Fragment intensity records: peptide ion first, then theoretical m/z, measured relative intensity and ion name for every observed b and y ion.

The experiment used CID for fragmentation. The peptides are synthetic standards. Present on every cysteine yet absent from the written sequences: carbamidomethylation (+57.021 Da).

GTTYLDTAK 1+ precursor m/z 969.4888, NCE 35
319.198	650	y3
423.187	85	b4
434.225	964	y4
536.271	203	b5
547.309	776	y5
651.298	237	b6
710.372	810	y6
752.346	509	b7
811.420	728	y7
823.383	999	b8
912.467	30	y8

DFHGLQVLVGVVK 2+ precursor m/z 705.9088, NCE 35
246.181	28	y2
263.103	2	b2
345.250	13	y3
357.250	2	y7^2+
399.201	4	b7^2+
400.162	99	b3
402.271	90	y4
421.279	2	y8^2+
455.743	10	b8^2+
457.183	55	b4
477.821	2	y9^2+
501.340	52	y5
505.277	7	b9^2+
506.332	2	y10^2+
533.788	37	b10^2+
570.267	85	b5
574.861	999	y11^2+
583.322	25	b11^2+
614.424	68	y6
648.395	267	y12^2+
698.326	55	b6
713.492	46	y7
797.394	58	b7
841.551	148	y8
910.478	66	b8
954.635	97	y9
1009.547	90	b9
1011.656	428	y10
1066.568	54	b10
1148.715	21	y11
1165.636	75	b11
1264.705	36	b12
1295.783	1	y12

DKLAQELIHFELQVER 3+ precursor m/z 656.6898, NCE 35
244.129	36	b2
266.148	1	y4^2+
304.162	15	y2
343.179	1	b6^2+
357.213	61	b3
387.211	2	y6^2+
403.230	23	y3
428.250	30	b4
456.263	2	b8^2+
460.745	8	y7^2+
524.793	113	b9^2+
529.275	194	y8^2+
531.289	54	y4
556.309	15	b5
585.817	23	y9^2+
598.327	47	b10^2+
642.359	61	y10^2+
644.373	102	y5
662.848	24	b11^2+
685.352	19	b6
706.880	95	y11^2+
719.390	17	b12^2+
770.910	132	y12^2+
773.415	138	y6
783.420	28	b13^2+
798.436	42	b7
806.428	878	y13^2+
832.954	11	b14^2+
862.970	999	y14^2+
897.475	35	b15^2+
911.520	86	b8
920.484	225	y7
1048.579	14	b9
1057.542	126	y8
1170.627	34	y9
1195.647	3	b10
1283.711	9	y10
1324.690	1	b11
1412.753	5	y11
1437.774	4	b12
1540.812	1	y12